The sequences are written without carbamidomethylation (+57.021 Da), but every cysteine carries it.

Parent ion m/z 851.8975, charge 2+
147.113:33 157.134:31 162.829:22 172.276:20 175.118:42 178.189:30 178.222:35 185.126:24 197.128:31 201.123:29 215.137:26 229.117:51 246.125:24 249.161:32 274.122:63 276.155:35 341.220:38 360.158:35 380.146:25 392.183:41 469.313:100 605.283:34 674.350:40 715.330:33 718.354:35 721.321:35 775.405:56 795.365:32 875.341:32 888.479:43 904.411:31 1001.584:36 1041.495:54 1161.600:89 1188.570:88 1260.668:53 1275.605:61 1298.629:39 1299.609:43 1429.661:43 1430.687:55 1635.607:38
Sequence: LCMGSLHWLEEAEK
Probability correct: 99%
Mods: only the fixed ones; Formula: C74H115N19O23S2; Calculated mass: 1701.7855 Da; Error: -2.9 ppm; Bonds covered: 8 of 13; Taxon: Homo sapiens
Fragment annotation: y1 at 147.113, a2 at 246.125, b2 at 274.122, y2 at 276.155, y5 at 605.283, y12^2+ at 715.330, y6 at 718.354, y13^2+ at 795.365, y8 at 1041.495, y11 at 1298.629, y12 at 1429.661

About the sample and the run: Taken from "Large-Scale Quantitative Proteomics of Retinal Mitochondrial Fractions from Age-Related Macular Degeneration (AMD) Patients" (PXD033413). The origin of the sample is Homo sapiens. Sample details: material: retinal pigment epithelium, organelle-enriched fraction; clinical group: no AMD (Minnesota Grading System stage 1). Digest: trypsin. Measurements were performed with Orbitrap Fusion Lumos as the instrument.